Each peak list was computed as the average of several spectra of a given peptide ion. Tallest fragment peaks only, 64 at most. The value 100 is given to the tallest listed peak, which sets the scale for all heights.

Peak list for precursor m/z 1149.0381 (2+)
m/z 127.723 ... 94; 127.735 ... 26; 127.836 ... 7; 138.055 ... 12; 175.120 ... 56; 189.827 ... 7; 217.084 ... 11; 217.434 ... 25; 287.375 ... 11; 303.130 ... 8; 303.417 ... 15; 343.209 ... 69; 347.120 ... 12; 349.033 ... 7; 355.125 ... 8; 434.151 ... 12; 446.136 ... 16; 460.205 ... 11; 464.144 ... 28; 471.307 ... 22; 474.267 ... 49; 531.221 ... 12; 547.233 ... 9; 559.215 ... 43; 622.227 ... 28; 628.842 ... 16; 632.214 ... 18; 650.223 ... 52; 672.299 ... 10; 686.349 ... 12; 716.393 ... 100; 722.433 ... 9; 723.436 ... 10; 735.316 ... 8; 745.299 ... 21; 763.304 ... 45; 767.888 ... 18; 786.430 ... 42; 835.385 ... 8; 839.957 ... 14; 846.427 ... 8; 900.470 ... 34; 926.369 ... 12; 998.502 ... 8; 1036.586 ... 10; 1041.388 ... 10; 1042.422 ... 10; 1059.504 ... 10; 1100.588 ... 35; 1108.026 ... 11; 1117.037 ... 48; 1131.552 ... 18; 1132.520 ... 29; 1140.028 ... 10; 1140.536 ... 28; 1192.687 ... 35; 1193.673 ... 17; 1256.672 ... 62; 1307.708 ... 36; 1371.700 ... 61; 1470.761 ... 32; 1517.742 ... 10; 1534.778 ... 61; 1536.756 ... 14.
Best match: DTSC[+57.0215]WIYN[+0.9840]GVSINPM[+15.9949]AKPAR
Confidence in the match: 98%
PTMs: carbamidomethylation on C4, deamidation on N8 and oxidation on M15 | Calculated monoisotopic mass: 2296.0616 Da | Residues whose order the peaks leave open: D1-T2, S3-C4, G9-V10, S11-I12, P14-A16, P18-A19
Matched peaks: {"175.120": "y1", "217.084": "b2", "343.209": "y3", "347.120": "internal-C[+57.0215]W", "434.151": "internal-SC[+57.0215]W", "446.136": "b4-H2O", "460.205": "internal-C[+57.0215]WI", "464.144": "b4", "471.307": "y4", "547.233": "internal-SC[+57.0215]WI", "622.227": "a5", "628.842": "y12²⁺", "632.214": "b5-H2O", "650.223": "b5", "686.349": "y13²⁺", "722.433": "y7-CH4SO", "735.316": "a6", "745.299": "b6-H2O", "763.304": "b6", "767.888": "y14²⁺", "786.430": "y7", "900.470": "y8", "926.369": "b7", "1036.586": "y10-CH4SO", "1041.388": "b8", "1100.588": "y10", "1117.037": "prec-CH4SO²⁺", "1140.028": "prec-H2O²⁺", "1140.536": "prec-NH3²⁺", "1192.687": "y12-CH4SO", "1193.673": "y12-CH4SO+i", "1256.672": "y12", "1307.708": "y13-CH4SO", "1371.700": "y13", "1470.761": "y14-CH4SO", "1517.742": "y14-NH3", "1534.778": "y14"}

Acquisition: The sample material stems from Escherichia coli. Acquired with HCD fragmentation.